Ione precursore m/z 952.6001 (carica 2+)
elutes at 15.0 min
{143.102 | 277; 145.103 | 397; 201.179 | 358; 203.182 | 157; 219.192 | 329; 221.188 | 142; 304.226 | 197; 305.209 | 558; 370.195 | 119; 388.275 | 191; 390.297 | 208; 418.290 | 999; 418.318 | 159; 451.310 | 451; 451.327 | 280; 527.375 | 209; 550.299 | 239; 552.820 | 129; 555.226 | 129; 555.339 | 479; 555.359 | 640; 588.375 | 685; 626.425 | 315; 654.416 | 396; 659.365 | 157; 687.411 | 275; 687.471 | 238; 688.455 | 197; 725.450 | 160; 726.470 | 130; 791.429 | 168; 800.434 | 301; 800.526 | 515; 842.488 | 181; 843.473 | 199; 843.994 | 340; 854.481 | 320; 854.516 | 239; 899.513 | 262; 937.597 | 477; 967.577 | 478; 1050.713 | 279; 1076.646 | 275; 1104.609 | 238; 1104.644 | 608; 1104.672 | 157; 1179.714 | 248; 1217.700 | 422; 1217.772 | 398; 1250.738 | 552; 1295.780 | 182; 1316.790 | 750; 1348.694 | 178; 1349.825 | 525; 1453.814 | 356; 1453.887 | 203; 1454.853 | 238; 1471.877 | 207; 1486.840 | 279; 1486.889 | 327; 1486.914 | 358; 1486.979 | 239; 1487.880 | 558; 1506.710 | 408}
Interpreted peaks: 451.310 y1 | 588.375 y2 | 800.526 y4 | 937.597 y5 | 1179.714 y7 | 1250.738 y8 | 1349.825 y9 | 1486.889 y10 | 418.290 b1 | 555.359 b2 | 654.416 b3 | 725.450 b4 | 854.516 b5 | 967.577 b6 | 1104.644 b7 | 552.820 b7^2 | 1316.790 b9 | 390.297 a1 | 626.425 a3 | 1076.646 a7 | 305.209 intact tag | 1487.880 y10 M+1
ID: (+304.21)-IHVAELHLVHK(+304.21)
Posterior probability: 99%
Elemental formula: C74[13C]14H146N24[15N]2O20
Mass error: +12.6 ppm
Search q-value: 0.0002
Neutral mass: 1903.186 Da

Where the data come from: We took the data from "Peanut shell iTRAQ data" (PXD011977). The sample analysed here came from Arachis hypogaea. enzyme=trypsin. Acquisition was done on TripleTOF 5600.